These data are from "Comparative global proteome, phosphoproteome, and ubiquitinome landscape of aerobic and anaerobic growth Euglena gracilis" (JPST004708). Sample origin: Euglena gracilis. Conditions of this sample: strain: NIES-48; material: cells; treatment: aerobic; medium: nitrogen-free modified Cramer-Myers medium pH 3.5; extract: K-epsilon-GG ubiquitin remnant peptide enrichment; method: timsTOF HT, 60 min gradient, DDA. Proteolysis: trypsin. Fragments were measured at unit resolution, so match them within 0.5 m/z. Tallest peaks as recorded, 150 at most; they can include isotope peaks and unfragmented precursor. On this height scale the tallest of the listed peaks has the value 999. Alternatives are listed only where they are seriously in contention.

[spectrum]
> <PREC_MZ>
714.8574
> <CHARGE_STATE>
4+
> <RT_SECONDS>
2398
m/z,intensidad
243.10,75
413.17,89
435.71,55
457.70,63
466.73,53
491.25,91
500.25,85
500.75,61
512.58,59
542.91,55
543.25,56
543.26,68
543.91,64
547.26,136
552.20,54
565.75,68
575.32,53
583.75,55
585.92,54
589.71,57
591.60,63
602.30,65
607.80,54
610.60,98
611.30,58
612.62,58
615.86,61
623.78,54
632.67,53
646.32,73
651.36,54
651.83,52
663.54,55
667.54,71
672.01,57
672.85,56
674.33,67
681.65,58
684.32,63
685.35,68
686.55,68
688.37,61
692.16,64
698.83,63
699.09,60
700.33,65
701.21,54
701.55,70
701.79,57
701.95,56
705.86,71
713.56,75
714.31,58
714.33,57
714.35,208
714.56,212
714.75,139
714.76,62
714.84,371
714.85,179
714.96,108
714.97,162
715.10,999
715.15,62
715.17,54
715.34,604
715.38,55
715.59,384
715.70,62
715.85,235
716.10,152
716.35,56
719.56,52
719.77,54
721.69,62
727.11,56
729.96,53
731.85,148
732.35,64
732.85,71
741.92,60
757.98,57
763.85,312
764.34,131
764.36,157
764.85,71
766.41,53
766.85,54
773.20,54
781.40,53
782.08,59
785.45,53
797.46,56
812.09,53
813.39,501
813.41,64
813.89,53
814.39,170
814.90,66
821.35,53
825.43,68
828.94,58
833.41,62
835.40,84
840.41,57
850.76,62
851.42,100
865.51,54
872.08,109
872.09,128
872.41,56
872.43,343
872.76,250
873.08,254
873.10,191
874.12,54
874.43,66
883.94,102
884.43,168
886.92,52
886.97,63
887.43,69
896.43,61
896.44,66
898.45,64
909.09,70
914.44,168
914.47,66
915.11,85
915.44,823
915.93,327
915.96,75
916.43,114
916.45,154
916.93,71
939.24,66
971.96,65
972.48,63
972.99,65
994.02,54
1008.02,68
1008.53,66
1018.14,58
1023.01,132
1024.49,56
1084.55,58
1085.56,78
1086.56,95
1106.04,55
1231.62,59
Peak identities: 813.39: b7+ or y13++, 872.43: y22+++, 915.93: y15++, 763.85: y12++, 914.44: b8+, 547.26: y4+, 1023.01: y17++, 243.10: b2+, 646.32: y5+, 887.43: y14++
Match: LEGEREVTLGFVDLM[Oxidation]RDAYVEKDR
Est. probability: 99%
Molecular formula: C123H198N34O42S
Theoretical neutral mass: 2855.4124 Da
Cleavages seen: 8 of 23
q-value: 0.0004
Protein match: Ribulose bisphosphate carboxylase large chain (rbcL, P00878)
Measured neutral mass: 2855.400 Da
Residues the ladder does not order: L1-E2, G3-V7, F11-V12, D13-Y19, E21-R24